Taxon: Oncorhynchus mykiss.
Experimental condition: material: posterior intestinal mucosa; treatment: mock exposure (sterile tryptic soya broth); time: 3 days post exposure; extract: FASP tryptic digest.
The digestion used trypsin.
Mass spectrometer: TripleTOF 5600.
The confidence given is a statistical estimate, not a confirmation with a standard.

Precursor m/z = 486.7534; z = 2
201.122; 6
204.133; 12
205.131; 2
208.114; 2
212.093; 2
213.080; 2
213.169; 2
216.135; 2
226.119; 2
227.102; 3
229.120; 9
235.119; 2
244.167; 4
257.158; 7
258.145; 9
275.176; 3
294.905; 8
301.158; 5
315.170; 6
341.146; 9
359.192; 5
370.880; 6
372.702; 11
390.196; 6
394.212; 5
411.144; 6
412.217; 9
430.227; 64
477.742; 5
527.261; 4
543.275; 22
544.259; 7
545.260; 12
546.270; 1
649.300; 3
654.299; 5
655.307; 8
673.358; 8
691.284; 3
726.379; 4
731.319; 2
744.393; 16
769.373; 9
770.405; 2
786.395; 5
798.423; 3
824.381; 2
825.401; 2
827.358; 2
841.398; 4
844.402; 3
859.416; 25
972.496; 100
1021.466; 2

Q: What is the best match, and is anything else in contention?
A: IDAKDPEGK
Estimated probability: 99%

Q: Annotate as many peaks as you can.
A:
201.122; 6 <a2>
204.133; 12 <y2>
205.131; 2 <none>
208.114; 2 <none>
212.093; 2 <none>
213.080; 2 <none>
213.169; 2 <none>
216.135; 2 <none>
226.119; 2 <none>
227.102; 3 <int. PE>
229.120; 9 <b2>
235.119; 2 <none>
244.167; 4 <none>
257.158; 7 <none>
258.145; 9 <none>
275.176; 3 <none>
294.905; 8 <none>
301.158; 5 <none>
315.170; 6 <y3-H2O>
341.146; 9 <none>
359.192; 5 <none>
370.880; 6 <none>
372.702; 11 <y7^2+>
390.196; 6 <none>
394.212; 5 <none>
411.144; 6 <none>
412.217; 9 <y4-H2O>
430.227; 64 <y4>
477.742; 5 <precursor-H2O^2+>
527.261; 4 <none>
543.275; 22 <b5>
544.259; 7 <none>
545.260; 12 <y5>
546.270; 1 <none>
649.300; 3 <none>
654.299; 5 <none>
655.307; 8 <none>
673.358; 8 <y6>
691.284; 3 <none>
726.379; 4 <y7-H2O>
731.319; 2 <none>
744.393; 16 <y7>
769.373; 9 <b7>
770.405; 2 <none>
786.395; 5 <none>
798.423; 3 <none>
824.381; 2 <none>
825.401; 2 <none>
827.358; 2 <none>
841.398; 4 <y8-H2O>
844.402; 3 <none>
859.416; 25 <y8>
972.496; 100 <precursor>
1021.466; 2 <none>

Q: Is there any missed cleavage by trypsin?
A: Total missed: 1 (after K4).

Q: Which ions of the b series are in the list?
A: b2, b5 and b7.

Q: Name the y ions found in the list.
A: y2, y4, y5, y6, y7 and y8.